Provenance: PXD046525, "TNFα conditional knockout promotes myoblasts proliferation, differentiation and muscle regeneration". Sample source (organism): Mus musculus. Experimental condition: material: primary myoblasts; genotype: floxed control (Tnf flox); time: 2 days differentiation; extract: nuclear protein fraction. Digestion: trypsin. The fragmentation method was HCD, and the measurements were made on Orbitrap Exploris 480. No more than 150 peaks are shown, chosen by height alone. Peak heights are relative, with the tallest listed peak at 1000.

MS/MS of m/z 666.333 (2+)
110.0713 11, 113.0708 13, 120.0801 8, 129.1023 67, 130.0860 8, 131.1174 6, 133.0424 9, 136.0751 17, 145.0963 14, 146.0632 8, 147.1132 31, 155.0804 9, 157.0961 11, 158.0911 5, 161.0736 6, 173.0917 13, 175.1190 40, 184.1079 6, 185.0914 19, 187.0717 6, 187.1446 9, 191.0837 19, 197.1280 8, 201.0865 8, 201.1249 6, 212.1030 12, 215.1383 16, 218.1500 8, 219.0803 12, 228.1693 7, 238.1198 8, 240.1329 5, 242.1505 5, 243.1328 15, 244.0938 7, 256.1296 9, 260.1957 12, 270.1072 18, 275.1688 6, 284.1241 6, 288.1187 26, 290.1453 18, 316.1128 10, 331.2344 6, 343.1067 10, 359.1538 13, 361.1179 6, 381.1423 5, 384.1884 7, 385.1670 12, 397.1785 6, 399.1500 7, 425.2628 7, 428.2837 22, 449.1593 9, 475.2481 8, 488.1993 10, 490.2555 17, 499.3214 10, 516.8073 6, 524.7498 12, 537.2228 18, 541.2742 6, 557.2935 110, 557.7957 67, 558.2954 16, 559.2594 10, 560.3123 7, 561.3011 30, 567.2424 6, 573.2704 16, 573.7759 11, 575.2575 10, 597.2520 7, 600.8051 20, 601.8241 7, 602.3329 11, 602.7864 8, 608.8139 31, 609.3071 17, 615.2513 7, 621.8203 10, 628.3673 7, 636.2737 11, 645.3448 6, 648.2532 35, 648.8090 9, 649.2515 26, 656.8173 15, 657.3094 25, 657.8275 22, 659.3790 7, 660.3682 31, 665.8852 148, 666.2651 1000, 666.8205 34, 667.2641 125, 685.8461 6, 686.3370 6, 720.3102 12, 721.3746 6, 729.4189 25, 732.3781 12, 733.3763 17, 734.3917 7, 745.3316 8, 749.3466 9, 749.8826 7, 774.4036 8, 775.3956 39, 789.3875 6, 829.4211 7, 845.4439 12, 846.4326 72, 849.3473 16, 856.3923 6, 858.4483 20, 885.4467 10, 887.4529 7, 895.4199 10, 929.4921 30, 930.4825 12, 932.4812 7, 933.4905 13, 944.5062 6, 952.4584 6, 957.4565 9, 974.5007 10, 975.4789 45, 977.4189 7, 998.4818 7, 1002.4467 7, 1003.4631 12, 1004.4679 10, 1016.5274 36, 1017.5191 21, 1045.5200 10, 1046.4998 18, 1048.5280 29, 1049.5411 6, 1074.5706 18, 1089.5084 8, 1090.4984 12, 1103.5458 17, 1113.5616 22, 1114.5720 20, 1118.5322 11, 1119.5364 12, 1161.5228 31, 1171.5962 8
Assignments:
147.11 y1
218.15 y2
331.23 y3
428.28 y4
499.32 y5
628.37 y6
729.42 y7
858.45 y8
929.49 y9
1016.53 y10
1113.56 y11
557.29 y11++
600.81 y12++
219.08 b2
129.10 y1-H2O
130.09 y1-NH3
201.12 y2-NH3
191.08 a2
657.83 precursor-NH3++
238.12 internal-PSA-H2O
256.13 internal-PSA
270.11 internal-SAE-H2O
288.12 internal-SAE
557.80 y11++ M+1
558.30 y11++ M+2
1114.57 y11 M+1
Assignment: MSPSAETEAPLAK (confidence 0.99)
From protein: Microtubule-associated protein 4 (Map4, P27546)
Protein positions: 516-528
Protein's organism: Mus musculus
Stretches of unproven order: none